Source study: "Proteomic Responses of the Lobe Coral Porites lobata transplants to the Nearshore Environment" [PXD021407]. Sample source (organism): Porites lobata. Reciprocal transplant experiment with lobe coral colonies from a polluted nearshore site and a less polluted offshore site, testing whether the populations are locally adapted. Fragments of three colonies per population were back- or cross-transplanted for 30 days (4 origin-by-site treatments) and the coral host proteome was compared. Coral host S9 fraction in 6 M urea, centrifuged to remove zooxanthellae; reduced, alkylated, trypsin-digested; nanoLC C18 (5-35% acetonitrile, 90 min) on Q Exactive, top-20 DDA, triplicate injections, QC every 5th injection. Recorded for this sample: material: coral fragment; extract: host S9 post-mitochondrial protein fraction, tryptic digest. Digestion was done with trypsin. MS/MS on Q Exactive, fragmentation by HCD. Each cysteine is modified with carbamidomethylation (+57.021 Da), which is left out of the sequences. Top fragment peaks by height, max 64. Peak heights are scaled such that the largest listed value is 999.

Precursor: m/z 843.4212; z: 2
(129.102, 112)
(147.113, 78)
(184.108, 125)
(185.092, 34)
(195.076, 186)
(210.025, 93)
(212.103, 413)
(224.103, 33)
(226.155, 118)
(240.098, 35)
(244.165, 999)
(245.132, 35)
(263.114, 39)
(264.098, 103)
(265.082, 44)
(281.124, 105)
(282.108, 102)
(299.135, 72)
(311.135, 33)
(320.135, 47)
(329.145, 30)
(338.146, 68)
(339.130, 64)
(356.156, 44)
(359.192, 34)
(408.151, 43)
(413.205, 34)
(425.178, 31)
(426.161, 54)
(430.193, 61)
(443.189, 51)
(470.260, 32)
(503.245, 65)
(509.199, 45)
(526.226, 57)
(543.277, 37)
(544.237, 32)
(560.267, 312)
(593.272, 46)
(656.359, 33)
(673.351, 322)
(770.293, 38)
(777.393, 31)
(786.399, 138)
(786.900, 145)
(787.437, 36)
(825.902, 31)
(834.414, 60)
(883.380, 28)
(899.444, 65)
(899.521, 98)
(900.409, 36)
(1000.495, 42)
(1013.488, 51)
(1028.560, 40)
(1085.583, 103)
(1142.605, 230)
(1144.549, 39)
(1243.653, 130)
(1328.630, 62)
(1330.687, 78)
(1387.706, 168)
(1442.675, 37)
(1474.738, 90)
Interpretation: NPSGSTGGELILGGSDPK
Conf.: almost certain, 99%
Other candidates: none
Mods: none
Precursor error: +0.6 ppm
Intensity explained: 83%
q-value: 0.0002
Protein match: Peptidase A1 domain-containing protein (PLOB_00036041, A0ABN8P3T6)
Species: Porites lobata
Residues whose order the peaks leave open: G14-S15
Fragment assignments: 147.113: y1, 244.165: y2, 359.192: y3, 503.245: y5, 560.267: y6, 673.351: y7, 899.521: y9, 1028.560: y10, 1085.583: y11, 1142.605: y12, 1243.653: y13, 1330.687: y14, 1387.706: y15, 1474.738: y16, 786.399: y17 2+, 212.103: b2, 299.135: b3, 356.156: b4, 443.189: b5, 544.237: b6, 900.409: b10, 1013.488: b11, 1442.675: b16, 129.102: y1-H2O, 226.155: y2-H2O, 777.393: y17-H2O 2+, 195.076: b2-NH3, 281.124: b3-H2O, 282.108: b3-NH3, 338.146: b4-H2O, 339.130: b4-NH3, 425.178: b5-H2O, 426.161: b5-NH3, 526.226: b6-H2O, 770.293: b9-NH3, 883.380: b10-NH3, 184.108: a2, 834.414: precursor-H2O 2+, 185.092: internal-PS, 329.145: internal-PSGS, 430.193: internal-PSGST, 786.900: y17 2+ M+1